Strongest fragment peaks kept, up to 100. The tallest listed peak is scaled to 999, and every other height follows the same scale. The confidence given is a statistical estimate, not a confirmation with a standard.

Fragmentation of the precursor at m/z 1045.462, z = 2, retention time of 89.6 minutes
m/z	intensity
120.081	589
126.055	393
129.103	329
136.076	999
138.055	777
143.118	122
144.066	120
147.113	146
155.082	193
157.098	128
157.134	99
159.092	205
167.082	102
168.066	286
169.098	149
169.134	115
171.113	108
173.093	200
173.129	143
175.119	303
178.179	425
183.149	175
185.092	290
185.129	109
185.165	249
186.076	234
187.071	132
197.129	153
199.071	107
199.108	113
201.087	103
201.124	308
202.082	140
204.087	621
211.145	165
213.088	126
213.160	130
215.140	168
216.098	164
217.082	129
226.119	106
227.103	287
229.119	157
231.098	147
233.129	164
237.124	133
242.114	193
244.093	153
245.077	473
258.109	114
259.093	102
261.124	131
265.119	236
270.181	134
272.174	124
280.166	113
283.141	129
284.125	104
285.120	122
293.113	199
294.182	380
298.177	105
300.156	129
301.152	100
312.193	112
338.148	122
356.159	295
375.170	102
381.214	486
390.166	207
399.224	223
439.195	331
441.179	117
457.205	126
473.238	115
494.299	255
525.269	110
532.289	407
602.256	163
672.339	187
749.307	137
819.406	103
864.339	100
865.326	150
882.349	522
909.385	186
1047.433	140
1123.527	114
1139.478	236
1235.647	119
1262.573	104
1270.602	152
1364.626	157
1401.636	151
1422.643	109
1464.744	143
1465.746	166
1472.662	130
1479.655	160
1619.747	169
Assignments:
| m/z | ion |
|---|---|
| 120.08 | immonium F |
| 136.08 | immonium Y |
| 157.10 | a2 |
| 167.08 | b2-H2O |
| 185.09 | b2 |
| 242.11 | int. PGS |
| 245.08 | y2-H2O |
| 270.18 | a3 |
| 280.17 | b3-H2O |
| 294.18 | int. PLT-H2O |
| 298.18 | b3 |
| 312.19 | int. PLT |
| 356.16 | int. PGSN |
| 375.17 | int. TIC[+57.0215] |
| 381.21 | b4-H2O |
| 390.17 | int. PEY |
| 399.22 | b4 |
| 457.21 | int. PGSNT |
| 494.30 | b5-H2O |
| 672.34 | b6 |
| 819.41 | b7 |
| 864.34 | y8-H2O |
| 865.33 | y8-NH3 |
| 882.35 | y8 |
ID: SPLTIC[+57.0215]FPEYPGSNTYED (90%)
PTMs: carbamidomethylation on C6
Calculated mass: 2088.8986 Da
Explained intensity: 32%
Bond coverage: 6 of 17
Protein match: Guanine nucleotide-binding protein G(o) subunit alpha (Gnao1, P18872)
Protein positions: 282-299
Peptide ends: one end was not made by the enzyme

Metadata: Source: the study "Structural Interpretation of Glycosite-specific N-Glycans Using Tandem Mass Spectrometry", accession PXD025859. Proteins reduced (DTT), alkylated (iodoacetamide), trypsin digested twice, desalted on C18/HLB; intact glycopeptides enriched by Oasis MAX and/or ZIC-HILIC in different orders; some treated with exoglycosidases; LC-MS/MS on Orbitrap Fusion Lumos with stepped collision energy. Recorded for this sample: organism: Mus musculus; material: brain; treatment: sialidase. Cleaved with trypsin. Instrument and fragmentation method: Orbitrap Fusion Lumos, HCD.